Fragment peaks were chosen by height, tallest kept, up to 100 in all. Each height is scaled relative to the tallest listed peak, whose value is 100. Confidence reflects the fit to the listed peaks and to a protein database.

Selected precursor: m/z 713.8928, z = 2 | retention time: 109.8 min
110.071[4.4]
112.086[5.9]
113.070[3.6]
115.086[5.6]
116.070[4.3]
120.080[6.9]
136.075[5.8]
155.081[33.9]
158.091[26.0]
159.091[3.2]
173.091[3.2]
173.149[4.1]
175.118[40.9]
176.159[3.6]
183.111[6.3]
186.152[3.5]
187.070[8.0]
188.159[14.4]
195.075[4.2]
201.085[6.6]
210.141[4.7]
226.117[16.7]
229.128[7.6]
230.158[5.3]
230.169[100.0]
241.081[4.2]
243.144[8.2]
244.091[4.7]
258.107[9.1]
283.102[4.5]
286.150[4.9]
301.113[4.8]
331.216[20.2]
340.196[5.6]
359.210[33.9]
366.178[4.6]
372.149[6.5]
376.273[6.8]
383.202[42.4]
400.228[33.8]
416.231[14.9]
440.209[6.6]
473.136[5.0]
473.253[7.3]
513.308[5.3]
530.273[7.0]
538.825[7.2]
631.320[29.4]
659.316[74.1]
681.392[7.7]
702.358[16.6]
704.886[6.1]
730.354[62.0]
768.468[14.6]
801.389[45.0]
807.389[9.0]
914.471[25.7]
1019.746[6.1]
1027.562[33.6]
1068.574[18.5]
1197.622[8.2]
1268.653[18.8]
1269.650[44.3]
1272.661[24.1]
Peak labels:
175.118 y1
400.228 y4
513.308 y5
768.468 y8
1068.574 y12
359.210 b1
416.231 b2
473.253 b3
530.273 b4
659.316 b5
730.354 b6
801.389 b7
914.471 b8
1027.562 b9
158.091 y1-NH3
229.128 y2-NH3
286.150 y3-NH3
383.202 y4-NH3
331.216 a1
631.320 a5
702.358 a6
704.886 prec-H2O²⁺
155.081 internal PG
173.091 internal EA-CO
187.070 internal GE
201.085 internal EA
226.117 internal PGA
244.091 internal GGE
258.107 internal GEA
301.113 internal GGGE
112.086 imm. R-NH3
230.169 whole tag
Possible peptides:
1. [+229.1629]-EGGGEAALLPGAR (prob. 99%)
PTMs: a TMT 6/10/11-plex tag on the N-terminus
Formula: C58[13C]4H104N17[15N]O20
Theoretical neutral mass: 1425.7779 Da
Mass error: -4.8 ppm
Backbone bonds with an ion: 10 of 12
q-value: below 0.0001
Precursor neutral mass: 1425.771 Da
Order not shown by the fragments: P10-A12

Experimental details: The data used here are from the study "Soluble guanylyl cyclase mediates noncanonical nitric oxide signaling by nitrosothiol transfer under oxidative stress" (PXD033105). Species listed for the study: Mus musculus and Rattus norvegicus. Protease for the digest: trypsin. Measurements were performed with Q Exactive HF as the instrument.